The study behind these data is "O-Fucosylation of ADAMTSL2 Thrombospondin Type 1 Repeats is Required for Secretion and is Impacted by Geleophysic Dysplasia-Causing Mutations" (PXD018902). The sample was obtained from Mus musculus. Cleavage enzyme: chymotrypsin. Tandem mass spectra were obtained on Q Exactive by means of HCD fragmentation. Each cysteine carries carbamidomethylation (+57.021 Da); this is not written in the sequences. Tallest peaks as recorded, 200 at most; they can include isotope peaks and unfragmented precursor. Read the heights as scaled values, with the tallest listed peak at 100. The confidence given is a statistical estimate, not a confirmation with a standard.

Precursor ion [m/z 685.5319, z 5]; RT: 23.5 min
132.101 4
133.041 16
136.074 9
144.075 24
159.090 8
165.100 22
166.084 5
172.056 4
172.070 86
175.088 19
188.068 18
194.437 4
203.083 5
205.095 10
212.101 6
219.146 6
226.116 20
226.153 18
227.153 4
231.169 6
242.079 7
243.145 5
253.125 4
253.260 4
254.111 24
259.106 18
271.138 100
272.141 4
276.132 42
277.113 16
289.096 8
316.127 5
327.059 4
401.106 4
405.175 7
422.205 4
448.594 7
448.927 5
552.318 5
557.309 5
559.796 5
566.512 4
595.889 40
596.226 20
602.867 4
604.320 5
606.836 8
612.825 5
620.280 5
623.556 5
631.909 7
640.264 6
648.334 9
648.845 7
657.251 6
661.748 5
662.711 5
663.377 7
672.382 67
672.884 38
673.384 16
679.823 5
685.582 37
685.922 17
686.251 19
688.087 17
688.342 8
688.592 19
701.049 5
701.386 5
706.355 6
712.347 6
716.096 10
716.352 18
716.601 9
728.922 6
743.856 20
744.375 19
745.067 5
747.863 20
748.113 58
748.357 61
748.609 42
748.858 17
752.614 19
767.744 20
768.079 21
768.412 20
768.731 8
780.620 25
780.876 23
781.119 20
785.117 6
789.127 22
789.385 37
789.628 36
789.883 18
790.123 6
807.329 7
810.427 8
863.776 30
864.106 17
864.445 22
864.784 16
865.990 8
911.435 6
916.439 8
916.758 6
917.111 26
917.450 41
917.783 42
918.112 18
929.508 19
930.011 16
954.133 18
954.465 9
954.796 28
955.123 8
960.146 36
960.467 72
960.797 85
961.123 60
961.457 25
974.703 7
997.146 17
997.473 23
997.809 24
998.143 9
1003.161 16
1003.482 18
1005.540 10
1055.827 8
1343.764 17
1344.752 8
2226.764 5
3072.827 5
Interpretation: NGVFQECCQAEDKGACLLPKIETMREKVL, 99%
Modifications: only the fixed ones | Calculated monoisotopic mass: 3422.6455 Da | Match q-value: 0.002 | Protein: Albumin (ALB, P02769) | Precursor neutral mass: 3422.623 Da | Stretches of unproven order: N1-G2, F4-Q5, A10-E11, G14-L17, P19-I21, E22-K27
Peak annotations:
132.101: y1
231.169: y2
1005.540: y8
1343.764: y11
672.382: y11(2+)
448.594: y11(3+)
728.922: y12(2+)
929.508: y16(2+)
662.711: y17(3+)
701.049: y18(3+)
767.744: y20(3+)
810.427: y21(3+)
863.776: y22(3+)
917.111: y23(3+)
960.146: y24(3+)
172.070: b2
271.138: b3
663.377: y11-18(2+)
253.125: b3-18
254.111: b3-17
144.075: a2
243.145: a3
289.096: int GAC
405.175: int FQE
133.041: imm(C(cam))
272.141: b3 13C
448.927: y11(3+) 13C
672.884: y11(2+) 13C
673.384: y11(2+) 13C2
701.386: y18(3+) 13C
768.079: y20(3+) 13C
768.412: y20(3+) 13C2
864.106: y22(3+) 13C
864.445: y22(3+) 13C2
864.784: y22(3+) 13C3
917.450: y23(3+) 13C
917.783: y23(3+) 13C2
918.112: y23(3+) 13C3
930.011: y16(2+) 13C